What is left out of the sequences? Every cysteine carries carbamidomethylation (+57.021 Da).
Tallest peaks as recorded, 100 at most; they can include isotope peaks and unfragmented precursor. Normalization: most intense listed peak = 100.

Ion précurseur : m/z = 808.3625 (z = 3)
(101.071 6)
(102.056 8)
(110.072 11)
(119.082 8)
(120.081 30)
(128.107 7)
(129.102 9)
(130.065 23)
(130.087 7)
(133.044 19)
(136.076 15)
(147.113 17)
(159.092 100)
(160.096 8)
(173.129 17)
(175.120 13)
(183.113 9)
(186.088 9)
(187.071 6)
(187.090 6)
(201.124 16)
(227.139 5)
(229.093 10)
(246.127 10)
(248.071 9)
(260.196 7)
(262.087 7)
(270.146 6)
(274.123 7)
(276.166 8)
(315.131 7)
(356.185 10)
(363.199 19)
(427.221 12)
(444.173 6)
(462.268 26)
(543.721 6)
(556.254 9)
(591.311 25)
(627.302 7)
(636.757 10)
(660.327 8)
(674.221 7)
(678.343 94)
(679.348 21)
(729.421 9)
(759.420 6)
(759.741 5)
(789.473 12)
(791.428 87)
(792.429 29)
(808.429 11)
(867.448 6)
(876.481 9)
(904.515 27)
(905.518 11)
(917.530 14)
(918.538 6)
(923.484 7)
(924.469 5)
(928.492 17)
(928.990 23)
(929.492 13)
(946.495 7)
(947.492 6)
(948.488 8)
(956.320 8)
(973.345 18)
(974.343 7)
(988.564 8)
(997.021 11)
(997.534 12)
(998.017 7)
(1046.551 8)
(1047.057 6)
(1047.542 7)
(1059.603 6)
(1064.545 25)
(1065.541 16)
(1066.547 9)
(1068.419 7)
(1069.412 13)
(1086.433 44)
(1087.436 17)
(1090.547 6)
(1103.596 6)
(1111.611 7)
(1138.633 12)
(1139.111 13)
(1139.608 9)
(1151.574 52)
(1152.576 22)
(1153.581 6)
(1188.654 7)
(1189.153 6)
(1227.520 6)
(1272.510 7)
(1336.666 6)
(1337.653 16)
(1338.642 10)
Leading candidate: AGGEEDDGQNLWSCILSEVSTR
How sure: 99%
PTMs: only the fixed ones
Molecular formula: C99H155N29O40S
Bonds covered: 16 of 21
From protein: Cytoplasmic dynein 1 light intermediate chain 1 (DYNC1LI1, Q90828)
Residues: 28-49
Measured neutral mass: 2422.066 Da
Residues whose order the peaks leave open: A1-G3, G8-N10
Interpreted peaks:
mz,ion
159.092,imm. W
678.343,y(6)
791.428,y(7)
1151.574,y(10)
1086.433,b(11)
792.429,y(7)+i
904.515,y(8)
462.268,y(4)
1064.545,y(9)
591.311,y(5)
1152.576,y(10)+i
679.348,y(6)+i
363.199,y(3)
133.044,imm. C(cam)
973.345,b(10)
1087.436,b(11)+i
173.129,int LS-CO
1337.653,y(11)
1065.541,y(9)+i
201.124,int LS
1069.412,b(11)-NH3
175.120,y(1)
905.518,y(8)+i
246.127,int CI-CO
248.071,int SC
183.113,int LS-H2O
186.088,b(3)
1066.547,y(9)+2i
956.320,b(10)-NH3
160.096,imm. W+i
102.056,imm. E
660.327,y(6)-H2O
276.166,y(2)
1068.419,b(11)-H2O
674.221,b(7)
1272.510,b(12)
974.343,b(10)+i
315.131,b(4)
274.123,int CI
444.173,b(5)
1153.581,y(10)+2i
101.071,a(2)
187.071,int GE

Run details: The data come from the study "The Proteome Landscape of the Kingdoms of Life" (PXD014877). Experimental condition: organism: Gallus gallus; fraction: high-pH fraction 7. Proteolysis: trypsin. Instrument: Q Exactive (fragmentation by HCD).